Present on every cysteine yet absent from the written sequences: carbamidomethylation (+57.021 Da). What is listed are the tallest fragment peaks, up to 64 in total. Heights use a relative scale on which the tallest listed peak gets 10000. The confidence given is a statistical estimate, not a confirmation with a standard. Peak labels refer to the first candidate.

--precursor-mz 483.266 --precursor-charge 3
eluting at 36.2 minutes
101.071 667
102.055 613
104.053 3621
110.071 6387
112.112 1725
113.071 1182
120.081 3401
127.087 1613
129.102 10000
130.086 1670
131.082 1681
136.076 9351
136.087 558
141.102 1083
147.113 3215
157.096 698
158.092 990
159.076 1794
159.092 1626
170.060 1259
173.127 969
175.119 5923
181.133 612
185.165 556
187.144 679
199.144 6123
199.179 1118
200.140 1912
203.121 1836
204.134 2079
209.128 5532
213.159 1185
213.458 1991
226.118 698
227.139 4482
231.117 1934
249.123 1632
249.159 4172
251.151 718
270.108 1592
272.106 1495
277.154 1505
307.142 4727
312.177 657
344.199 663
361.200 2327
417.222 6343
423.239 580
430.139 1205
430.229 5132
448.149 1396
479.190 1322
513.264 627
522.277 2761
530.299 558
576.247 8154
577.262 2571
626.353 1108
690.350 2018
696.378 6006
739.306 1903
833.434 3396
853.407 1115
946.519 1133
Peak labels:
175.119	y1
312.177	y2
696.378	y6
833.434	y7
417.222	y7 2+
946.519	y8
530.299	y9 2+
159.076	b2
158.092	y1-NH3
272.106	b3-H2O
131.082	a2
344.199	int MVL
102.055	E immonium
104.053	M immonium
110.071	H immonium
Match: GTMVLIHGEVVHR (confidence 0.99)
Chemical formula: C63H106N20O17S
Monoisotopic mass: 1446.7766 Da
Intensity explained: 26%
Bond coverage: 7 of 12
Source protein: Phytanoyl-CoA dioxygenase domain-containing protein 1 (DPMN_154753, A0A9D4JA87)
Measured neutral mass: 1446.776 Da
Order not shown by the fragments: G1-T2, M3-V4, G8-V11
Probable co-eluting peptide: LYIM[Oxidation]PEGK (2+), giving y1 147.113, y2 204.134, b2 277.154, y4 430.229, y5 577.262, y6 690.350, y7 853.407

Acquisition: The origin of the sample is Dreissena polymorpha. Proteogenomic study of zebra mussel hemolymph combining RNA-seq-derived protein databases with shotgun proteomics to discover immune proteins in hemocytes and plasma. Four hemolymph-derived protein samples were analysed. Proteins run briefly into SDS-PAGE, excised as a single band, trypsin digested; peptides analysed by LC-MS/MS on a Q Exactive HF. Enzymatic digestion was performed using trypsin.